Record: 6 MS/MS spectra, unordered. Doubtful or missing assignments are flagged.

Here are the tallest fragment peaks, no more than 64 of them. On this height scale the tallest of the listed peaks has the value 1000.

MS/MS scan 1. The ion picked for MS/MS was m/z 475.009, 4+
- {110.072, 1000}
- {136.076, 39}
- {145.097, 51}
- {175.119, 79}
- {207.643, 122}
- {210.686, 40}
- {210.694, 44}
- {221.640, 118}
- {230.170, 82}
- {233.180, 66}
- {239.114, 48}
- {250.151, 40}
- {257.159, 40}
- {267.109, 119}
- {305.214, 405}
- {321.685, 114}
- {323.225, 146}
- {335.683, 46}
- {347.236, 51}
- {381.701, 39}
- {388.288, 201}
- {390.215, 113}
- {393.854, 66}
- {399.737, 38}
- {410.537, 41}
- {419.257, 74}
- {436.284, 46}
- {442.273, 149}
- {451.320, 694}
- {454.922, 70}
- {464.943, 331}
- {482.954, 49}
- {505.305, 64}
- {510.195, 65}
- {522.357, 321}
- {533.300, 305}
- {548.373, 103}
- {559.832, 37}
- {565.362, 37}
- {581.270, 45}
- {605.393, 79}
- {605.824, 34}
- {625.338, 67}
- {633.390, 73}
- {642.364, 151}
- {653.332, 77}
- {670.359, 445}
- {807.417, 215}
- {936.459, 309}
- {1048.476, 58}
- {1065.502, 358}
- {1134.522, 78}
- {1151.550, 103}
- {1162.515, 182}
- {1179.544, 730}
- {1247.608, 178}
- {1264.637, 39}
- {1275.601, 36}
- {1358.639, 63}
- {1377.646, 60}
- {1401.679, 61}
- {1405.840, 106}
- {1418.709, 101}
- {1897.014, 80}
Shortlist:
#1 [+304.2071]-NNHHEENIT[-18.0106]AK[+304.2071] (fairly high)
Bonds covered: 10 of 10; Observed mass: 1896.007 Da
Annotation:
110.072 → H immonium
239.114 → int(HE-CO)
267.109 → int(HE)
305.214 → tag ion
335.683 → b(3)++
393.854 → b(7)+++
419.257 → b(1)+
451.320 → y(1)+
505.305 → a(2)+
510.195 → int(HEEN)
522.357 → y(2)+
533.300 → b(2)+
581.270 → b(7)-H2O++
605.393 → y(3)+
605.824 → y(8)-NH3++
642.364 → a(3)+
653.332 → b(3)-NH3+
670.359 → b(3)+
807.417 → b(4)+
936.459 → b(5)+
1048.476 → b(6)-NH3+
1065.502 → b(6)+
1151.550 → a(7)+
1162.515 → b(7)-NH3+
1179.544 → b(7)+
1275.601 → b(8)-NH3+
1358.639 → b(9)-NH3+
1897.014 → parent+

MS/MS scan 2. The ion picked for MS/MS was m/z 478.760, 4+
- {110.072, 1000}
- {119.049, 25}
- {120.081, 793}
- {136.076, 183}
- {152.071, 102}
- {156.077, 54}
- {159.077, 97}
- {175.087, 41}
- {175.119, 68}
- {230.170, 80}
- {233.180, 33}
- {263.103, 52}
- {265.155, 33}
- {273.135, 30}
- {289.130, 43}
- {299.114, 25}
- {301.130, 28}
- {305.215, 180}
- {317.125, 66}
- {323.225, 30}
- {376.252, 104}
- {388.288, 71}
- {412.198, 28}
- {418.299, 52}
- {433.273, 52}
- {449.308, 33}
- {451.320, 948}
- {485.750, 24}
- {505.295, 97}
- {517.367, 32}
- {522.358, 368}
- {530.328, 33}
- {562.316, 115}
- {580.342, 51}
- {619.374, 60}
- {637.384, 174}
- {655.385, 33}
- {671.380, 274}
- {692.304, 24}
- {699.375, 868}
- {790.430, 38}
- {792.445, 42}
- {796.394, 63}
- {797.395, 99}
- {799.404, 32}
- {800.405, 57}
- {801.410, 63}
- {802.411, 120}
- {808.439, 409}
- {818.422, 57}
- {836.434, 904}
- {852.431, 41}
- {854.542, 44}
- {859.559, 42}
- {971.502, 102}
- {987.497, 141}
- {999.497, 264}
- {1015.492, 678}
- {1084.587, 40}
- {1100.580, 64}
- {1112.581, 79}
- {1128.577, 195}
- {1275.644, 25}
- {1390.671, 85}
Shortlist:
#1 [+304.2071]-AEGHH[+15.9949]YLFDAK[+304.2071] (low)
Observed mass: 1911.011 Da
Annotation:
110.072 → H immonium
120.081 → F immonium
136.076 → Y immonium
263.103 → int(FD)
289.130 → int(H[+15.9949]Y-CO)
305.215 → tag ion
317.125 → int(H[+15.9949]Y)
376.252 → b(1)+
451.320 → y(1)+
505.295 → b(2)+
522.358 → y(2)+
562.316 → b(3)+
619.374 → y(3)-H2O+
637.384 → y(3)+
671.380 → a(4)+
699.375 → b(4)+
852.431 → b(5)+
987.497 → a(6)+
1015.492 → b(6)+
1100.580 → a(7)+
1128.577 → b(7)+
1275.644 → b(8)+
1390.671 → b(9)+

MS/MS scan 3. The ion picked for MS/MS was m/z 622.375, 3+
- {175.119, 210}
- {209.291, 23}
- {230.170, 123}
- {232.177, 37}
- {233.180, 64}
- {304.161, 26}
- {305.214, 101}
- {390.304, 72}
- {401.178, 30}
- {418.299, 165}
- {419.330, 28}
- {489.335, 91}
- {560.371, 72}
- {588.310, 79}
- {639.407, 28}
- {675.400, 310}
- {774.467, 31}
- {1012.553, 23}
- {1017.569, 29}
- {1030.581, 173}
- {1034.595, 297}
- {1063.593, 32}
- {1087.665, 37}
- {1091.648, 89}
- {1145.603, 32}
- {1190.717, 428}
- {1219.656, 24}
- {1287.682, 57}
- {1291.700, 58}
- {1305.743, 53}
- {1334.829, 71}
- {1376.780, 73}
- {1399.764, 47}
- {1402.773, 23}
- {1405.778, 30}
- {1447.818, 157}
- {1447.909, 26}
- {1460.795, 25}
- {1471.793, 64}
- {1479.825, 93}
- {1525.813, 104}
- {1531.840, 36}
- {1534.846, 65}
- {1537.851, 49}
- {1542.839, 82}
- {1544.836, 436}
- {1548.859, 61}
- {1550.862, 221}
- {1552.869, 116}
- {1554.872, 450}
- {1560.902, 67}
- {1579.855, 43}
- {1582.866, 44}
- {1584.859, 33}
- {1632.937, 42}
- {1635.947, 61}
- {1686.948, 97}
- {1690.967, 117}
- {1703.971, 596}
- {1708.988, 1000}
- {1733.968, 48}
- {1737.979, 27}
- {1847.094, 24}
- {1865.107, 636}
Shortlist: unidentified
Observed mass: 1864.103 Da

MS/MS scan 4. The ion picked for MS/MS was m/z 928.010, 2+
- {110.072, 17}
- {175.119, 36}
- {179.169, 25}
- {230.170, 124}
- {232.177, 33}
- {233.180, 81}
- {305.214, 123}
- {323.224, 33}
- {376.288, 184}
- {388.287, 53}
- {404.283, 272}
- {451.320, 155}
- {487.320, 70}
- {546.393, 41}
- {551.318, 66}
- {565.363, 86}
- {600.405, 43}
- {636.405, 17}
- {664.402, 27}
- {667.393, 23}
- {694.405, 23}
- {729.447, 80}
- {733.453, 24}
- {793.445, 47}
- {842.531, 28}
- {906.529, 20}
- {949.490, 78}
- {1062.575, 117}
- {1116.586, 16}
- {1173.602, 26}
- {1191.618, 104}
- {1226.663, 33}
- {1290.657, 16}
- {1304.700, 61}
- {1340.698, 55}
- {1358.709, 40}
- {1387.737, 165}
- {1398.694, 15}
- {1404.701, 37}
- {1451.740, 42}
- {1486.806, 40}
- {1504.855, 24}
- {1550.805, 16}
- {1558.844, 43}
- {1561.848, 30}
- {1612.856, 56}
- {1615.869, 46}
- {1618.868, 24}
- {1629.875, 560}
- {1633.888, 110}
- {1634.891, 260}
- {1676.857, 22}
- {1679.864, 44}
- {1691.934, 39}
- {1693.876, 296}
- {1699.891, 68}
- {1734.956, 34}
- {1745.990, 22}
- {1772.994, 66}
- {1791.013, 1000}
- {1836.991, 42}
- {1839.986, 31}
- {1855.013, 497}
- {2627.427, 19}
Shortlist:
#1 [+304.2071]-VM[+15.9949]IELD[-18.0106]GTENK[+304.2071] (low)
#2 [+304.2071]-VM[+15.9949]IELDGT[-18.0106]ENK[+304.2071] (very low)
Observed mass: 1854.005 Da
Annotation (first sequence):
305.214 → tag ion
376.288 → a(1)+
404.283 → b(1)+
451.320 → y(1)+
487.320 → b(2)-CH4SO+
551.318 → b(2)+
565.363 → y(2)+
600.405 → b(3)-CH4SO+
636.405 → a(3)+
664.402 → b(3)+
694.405 → y(3)+
729.447 → b(4)-CH4SO+
793.445 → b(4)+
842.531 → b(5)-CH4SO+
906.529 → b(5)+
949.490 → y(6)+
1062.575 → y(7)+
1173.602 → y(8)-H2O+
1191.618 → y(8)+
1226.663 → b(9)-CH4SO+
1290.657 → b(9)+
1304.700 → y(9)+
1340.698 → b(10)-CH4SO+
1387.737 → y(10)-CH4SO+
1404.701 → b(10)+
1451.740 → y(10)+
1855.013 → parent+

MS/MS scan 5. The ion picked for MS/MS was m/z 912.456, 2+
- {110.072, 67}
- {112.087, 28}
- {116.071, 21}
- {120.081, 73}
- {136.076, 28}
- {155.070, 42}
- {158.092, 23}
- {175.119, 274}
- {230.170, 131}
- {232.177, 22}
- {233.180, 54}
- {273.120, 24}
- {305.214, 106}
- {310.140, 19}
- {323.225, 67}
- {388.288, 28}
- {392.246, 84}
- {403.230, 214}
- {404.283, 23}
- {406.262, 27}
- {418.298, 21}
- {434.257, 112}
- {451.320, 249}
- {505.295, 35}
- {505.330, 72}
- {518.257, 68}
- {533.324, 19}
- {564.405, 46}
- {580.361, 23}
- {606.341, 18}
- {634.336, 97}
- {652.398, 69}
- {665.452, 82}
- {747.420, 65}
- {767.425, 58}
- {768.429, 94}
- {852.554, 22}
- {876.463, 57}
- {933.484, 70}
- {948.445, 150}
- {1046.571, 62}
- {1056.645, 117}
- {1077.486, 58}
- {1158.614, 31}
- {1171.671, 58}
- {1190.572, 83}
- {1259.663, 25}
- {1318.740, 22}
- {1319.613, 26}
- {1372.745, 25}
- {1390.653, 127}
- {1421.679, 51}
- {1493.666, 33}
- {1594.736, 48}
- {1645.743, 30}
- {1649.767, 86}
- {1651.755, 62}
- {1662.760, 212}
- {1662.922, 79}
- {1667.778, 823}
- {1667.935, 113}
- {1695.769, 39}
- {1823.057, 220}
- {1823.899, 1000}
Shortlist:
#1 [+304.2071]-EAEIQ[+0.9840]GLMEDLDR (high)
Bonds covered: 10 of 12; Observed mass: 1822.897 Da
Annotation:
112.087 → R-NH3 immonium
158.092 → y(1)-NH3+
175.119 → y(1)+
273.120 → y(2)-NH3+
305.214 → tag ion
403.230 → y(3)+
406.262 → a(1)+
434.257 → b(1)+
505.295 → b(2)+
518.257 → y(4)+
606.341 → a(3)+
634.336 → b(3)+
747.420 → b(4)+
876.463 → b(5)+
933.484 → b(6)+
948.445 → y(8)+
1046.571 → b(7)+
1077.486 → y(9)+
1190.572 → y(10)+
1319.613 → y(11)+
1390.653 → y(12)+
1421.679 → b(10)+
1823.899 → parent+

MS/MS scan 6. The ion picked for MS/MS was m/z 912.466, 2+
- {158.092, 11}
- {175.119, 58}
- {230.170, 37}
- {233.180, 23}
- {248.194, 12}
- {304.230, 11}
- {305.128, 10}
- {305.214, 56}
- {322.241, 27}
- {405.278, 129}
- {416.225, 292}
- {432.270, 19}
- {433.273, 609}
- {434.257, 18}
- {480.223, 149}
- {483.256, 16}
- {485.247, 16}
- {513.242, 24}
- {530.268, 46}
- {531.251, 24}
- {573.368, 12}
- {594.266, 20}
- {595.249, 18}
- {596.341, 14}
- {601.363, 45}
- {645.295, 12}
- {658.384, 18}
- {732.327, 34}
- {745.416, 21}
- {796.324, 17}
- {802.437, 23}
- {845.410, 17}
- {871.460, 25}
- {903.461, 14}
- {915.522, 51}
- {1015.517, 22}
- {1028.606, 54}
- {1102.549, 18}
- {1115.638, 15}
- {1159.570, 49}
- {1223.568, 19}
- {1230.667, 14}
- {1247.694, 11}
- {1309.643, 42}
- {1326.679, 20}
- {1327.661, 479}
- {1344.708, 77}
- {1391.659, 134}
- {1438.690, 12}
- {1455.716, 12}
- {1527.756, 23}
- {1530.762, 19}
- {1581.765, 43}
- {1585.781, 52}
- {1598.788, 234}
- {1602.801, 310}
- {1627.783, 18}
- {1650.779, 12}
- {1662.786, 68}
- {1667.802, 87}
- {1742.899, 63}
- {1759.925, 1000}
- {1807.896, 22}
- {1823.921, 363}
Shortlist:
#1 [+304.2071]-QPAGSGLISNN[+0.9840]SAM[+15.9949]R (low)
#2 [+304.2071]-QPAGSGLISN[+0.9840]NSAM[+15.9949]R (low)
Observed mass: 1822.917 Da
Annotation (first sequence):
158.092 → y(1)-NH3+
175.119 → y(1)+
305.128 → y(2)-NH3+
305.214 → tag ion
405.278 → a(1)+
416.225 → y(4)-CH4SO+
433.273 → b(1)+
480.223 → y(4)+
483.256 → int(PAGSGL)
531.251 → y(10)-H2O++
573.368 → a(3)+
595.249 → y(5)+
601.363 → b(3)+
645.295 → y(6)-CH4SO+
658.384 → b(4)+
732.327 → y(7)-CH4SO+
745.416 → b(5)+
796.324 → y(7)+
802.437 → b(6)+
845.410 → y(8)-CH4SO+
903.461 → parent-H2O++
915.522 → b(7)+
1015.517 → y(10)-CH4SO+
1028.606 → b(8)+
1102.549 → y(11)-CH4SO+
1115.638 → b(9)+
1159.570 → y(12)-CH4SO+
1223.568 → y(12)+
1327.661 → y(14)-CH4SO+
1344.708 → b(11)+
1391.659 → y(14)+
1823.921 → parent+

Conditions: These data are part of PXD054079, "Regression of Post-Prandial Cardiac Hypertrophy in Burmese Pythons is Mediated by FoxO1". The sample was taken from Python bivittatus. Proteins were digested with trypsin. MS used: Q Exactive HF-X. Where isotope peaks gave a fragment's charge, it was converted to its singly charged m/z.